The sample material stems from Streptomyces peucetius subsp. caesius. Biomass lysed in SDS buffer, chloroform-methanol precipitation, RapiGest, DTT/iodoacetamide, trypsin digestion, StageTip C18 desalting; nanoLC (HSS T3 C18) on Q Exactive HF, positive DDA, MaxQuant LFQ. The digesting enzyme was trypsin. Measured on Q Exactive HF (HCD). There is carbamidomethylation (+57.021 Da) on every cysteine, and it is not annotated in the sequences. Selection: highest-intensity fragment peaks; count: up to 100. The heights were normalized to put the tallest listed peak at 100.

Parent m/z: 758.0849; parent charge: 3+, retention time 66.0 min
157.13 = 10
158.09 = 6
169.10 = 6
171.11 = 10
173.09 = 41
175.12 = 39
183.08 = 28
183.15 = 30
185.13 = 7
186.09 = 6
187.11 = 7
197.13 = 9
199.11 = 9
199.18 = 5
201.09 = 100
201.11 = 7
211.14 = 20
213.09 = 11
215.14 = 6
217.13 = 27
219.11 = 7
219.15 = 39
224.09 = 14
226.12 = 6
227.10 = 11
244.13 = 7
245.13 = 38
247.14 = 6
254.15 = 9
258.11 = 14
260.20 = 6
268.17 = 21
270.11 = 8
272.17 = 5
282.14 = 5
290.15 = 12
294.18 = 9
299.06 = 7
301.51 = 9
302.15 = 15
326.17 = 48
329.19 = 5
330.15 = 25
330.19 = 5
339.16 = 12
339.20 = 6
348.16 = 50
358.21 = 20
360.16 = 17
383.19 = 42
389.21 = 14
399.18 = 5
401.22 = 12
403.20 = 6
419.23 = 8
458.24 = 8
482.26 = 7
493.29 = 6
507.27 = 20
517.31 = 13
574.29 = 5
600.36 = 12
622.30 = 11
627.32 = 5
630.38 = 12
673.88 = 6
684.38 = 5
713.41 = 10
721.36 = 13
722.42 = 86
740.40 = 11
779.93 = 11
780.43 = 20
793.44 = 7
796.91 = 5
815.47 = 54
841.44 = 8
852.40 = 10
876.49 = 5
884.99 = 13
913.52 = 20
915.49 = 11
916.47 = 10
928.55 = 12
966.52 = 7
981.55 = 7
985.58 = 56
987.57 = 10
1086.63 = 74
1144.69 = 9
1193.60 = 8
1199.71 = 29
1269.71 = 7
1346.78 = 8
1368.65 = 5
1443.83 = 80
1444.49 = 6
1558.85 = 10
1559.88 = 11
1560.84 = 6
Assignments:
158.09 → y(1)-NH3
171.11 → int GI
173.09 → a(2)
175.12 → y(1)
183.08 → b(2)-H2O
183.15 → int PL-CO
186.09 → int GQ
197.13 → int LT-H2O
201.09 → b(2)
211.14 → int PL
213.09 → int DP
215.14 → int LT
217.13 → int PF-CO
219.11 → int AF
219.15 → int FV-CO
245.13 → int PF
247.14 → int FV
254.15 → int VGP
268.17 → int GPL
290.15 → y(2)
326.17 → int PLD
330.15 → b(3)-H2O
348.16 → b(3)
358.21 → int PFL
360.16 → int DPF
383.19 → int GPLD
389.21 → y(3)
401.22 → int FVGP
419.23 → int FLTG
493.29 → y(9)++
517.31 → y(4)
600.36 → y(11)++
630.38 → y(5)
673.88 → y(12)++
713.41 → y(13)-H2O++
722.42 → y(13)++
779.93 → y(14)++
780.43 → y(14)++ isotope
815.47 → y(7)
876.49 → y(16)-NH3++
884.99 → y(16)++
913.52 → y(17)++
928.55 → y(8)
985.58 → y(9)
1086.63 → y(10)
1199.71 → y(11)
1346.78 → y(12)
1443.83 → y(13)
1558.85 → y(14)
Putative peptide: EAFVGPLDPFLTGIGQLKVDR
Estimated probability: 99%
Formula: C105H166N26O30 | Matched intensity: 75% | Bonds covered: 17 of 20 | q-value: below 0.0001 | Measured neutral mass: 2271.233 Da | Order taken from the database: E1-A2, P6-L7, G15-Q16